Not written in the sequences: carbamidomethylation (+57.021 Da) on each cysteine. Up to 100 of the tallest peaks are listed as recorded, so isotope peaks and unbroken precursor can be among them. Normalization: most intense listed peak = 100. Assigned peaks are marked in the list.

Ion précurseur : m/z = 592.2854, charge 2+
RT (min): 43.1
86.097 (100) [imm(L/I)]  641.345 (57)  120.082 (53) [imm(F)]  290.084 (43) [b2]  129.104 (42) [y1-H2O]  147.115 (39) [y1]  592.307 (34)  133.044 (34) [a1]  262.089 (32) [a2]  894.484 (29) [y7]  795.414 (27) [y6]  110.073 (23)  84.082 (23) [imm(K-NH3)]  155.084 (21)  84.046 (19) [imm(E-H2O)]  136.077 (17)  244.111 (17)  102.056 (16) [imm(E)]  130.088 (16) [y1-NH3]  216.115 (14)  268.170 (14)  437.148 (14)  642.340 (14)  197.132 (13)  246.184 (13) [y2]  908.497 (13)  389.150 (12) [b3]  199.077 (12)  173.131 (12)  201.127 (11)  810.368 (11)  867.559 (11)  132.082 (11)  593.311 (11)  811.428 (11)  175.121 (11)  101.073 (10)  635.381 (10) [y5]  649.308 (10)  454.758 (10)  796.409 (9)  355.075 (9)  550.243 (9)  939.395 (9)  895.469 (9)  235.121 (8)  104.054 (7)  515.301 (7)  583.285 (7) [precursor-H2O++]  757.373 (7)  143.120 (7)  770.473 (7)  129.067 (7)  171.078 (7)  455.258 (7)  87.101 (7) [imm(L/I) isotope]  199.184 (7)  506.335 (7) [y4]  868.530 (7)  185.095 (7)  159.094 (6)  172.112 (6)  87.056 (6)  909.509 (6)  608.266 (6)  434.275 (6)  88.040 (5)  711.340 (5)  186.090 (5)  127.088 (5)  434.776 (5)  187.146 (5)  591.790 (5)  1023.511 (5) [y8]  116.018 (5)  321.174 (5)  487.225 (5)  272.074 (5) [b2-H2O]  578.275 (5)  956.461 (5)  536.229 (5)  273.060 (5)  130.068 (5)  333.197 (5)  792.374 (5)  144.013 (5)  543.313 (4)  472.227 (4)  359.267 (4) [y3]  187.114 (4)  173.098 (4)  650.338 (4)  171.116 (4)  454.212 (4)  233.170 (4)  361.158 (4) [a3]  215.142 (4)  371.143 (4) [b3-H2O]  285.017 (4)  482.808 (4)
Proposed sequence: CEVCEFLVK (prob. 99%)
Modifications: only the fixed ones; Intensity explained: 44%; Backbone bonds with an ion: 8 of 8; Protein: Prosaposin (PSAP, P07602); Position in protein: 315-323; Organism: Homo sapiens; Observed mass: 1182.556 Da

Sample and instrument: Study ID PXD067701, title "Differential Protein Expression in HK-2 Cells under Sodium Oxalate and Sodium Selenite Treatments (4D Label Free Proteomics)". Origin (species): Homo sapiens. Sample conditions: strain: HK-2; material: cells. For digestion, trypsin was used. The measurements used Q Exactive as the mass spectrometer and HCD for fragmentation.